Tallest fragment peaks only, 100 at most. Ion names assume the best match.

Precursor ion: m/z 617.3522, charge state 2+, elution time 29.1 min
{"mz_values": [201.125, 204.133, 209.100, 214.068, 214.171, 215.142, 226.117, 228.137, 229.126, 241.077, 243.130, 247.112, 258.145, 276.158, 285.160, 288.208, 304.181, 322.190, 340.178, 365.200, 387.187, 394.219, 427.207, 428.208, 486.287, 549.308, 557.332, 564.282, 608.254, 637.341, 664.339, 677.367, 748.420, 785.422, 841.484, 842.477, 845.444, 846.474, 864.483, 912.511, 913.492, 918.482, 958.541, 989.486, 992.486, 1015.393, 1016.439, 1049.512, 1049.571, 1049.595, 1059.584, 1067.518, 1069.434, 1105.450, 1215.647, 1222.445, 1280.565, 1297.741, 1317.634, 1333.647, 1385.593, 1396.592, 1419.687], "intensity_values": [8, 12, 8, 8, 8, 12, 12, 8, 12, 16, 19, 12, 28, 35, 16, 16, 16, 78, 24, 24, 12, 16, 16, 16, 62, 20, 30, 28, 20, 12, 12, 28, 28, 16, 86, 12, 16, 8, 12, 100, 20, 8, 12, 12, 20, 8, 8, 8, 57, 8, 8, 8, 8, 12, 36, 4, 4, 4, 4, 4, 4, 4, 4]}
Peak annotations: 276.158: y2, 486.287: y4, 557.332: y5, 841.484: y8, 912.511: y9, 1049.571: y10, 322.190: b3, 549.308: b6, 677.367: b7, 748.420: b8, 958.541: b10, 258.145: y2-H2O, 304.181: b3-H2O
Peptide: LAHAGVQAPLEK (confidence 99%)
Formula: C55H92N16O16
Theoretical neutral mass: 1232.6877 Da
Intensity explained: 49%
Protein's organism: Oncorhynchus mykiss
Measured neutral mass: 1232.690 Da
Residues whose order the peaks leave open: L1-A2, G5-V6, P9-L10, E11-K12

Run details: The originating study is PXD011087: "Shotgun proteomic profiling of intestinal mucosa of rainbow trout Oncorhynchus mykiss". Sample species: Oncorhynchus mykiss. Recorded for this sample: material: posterior intestinal mucosa; treatment: Yersinia ruckeri biotype 2 (A7959-11) bath exposure; time: 3 days post exposure; extract: FASP tryptic digest. Enzyme: trypsin. The spectra were recorded on TripleTOF 5600.